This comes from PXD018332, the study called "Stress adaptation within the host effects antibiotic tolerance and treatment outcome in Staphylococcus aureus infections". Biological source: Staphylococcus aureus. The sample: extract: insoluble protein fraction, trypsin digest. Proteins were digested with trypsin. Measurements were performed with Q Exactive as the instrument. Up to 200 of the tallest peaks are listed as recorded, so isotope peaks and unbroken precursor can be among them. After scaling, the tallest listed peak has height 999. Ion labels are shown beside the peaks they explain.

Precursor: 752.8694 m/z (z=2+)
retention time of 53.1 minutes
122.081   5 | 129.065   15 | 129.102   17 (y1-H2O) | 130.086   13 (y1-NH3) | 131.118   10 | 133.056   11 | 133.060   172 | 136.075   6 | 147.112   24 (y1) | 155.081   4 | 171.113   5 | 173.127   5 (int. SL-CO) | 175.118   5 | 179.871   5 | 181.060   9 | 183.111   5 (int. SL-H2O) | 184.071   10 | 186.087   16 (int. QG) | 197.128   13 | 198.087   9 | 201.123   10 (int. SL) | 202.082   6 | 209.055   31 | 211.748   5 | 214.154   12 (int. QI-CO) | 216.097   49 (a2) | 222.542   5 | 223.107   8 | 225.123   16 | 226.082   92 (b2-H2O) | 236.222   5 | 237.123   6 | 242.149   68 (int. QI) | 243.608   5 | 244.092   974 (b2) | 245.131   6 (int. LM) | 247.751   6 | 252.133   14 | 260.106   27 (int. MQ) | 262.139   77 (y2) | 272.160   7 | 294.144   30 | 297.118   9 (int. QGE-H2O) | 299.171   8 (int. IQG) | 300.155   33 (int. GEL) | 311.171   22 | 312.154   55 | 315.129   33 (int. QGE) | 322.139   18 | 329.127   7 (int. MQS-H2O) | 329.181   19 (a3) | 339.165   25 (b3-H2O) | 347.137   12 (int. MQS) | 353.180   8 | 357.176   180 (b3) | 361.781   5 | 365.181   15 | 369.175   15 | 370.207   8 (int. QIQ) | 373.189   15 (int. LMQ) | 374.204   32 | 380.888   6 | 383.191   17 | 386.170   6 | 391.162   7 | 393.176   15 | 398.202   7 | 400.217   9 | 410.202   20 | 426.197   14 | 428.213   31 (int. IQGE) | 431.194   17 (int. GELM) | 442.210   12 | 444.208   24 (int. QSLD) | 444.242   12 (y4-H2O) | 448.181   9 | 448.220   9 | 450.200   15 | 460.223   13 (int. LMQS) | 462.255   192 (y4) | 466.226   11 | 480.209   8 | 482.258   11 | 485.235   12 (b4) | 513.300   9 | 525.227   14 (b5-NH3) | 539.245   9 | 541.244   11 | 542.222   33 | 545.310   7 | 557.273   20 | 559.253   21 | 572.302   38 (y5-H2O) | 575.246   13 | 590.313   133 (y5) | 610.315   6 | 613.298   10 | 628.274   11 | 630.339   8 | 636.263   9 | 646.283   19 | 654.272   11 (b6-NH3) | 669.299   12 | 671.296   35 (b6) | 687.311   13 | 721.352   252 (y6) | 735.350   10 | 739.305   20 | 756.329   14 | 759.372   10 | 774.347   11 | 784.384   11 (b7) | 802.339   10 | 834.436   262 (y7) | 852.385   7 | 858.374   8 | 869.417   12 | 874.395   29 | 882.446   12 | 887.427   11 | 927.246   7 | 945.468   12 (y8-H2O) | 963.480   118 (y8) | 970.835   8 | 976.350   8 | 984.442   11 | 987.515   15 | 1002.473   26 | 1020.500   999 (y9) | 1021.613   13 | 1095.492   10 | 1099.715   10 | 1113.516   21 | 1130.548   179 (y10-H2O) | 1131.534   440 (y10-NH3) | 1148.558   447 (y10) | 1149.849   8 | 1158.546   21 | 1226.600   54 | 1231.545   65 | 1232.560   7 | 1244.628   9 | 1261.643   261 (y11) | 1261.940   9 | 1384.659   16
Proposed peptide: DQIQGELMQSLDK [99%]
Monoisotopic mass: 1503.7239 Da
Intensity explained: 78%
Bonds covered: 10 of 12
Measured neutral mass: 1503.724 Da
Stretches of unproven order: D1-Q2, S10-L11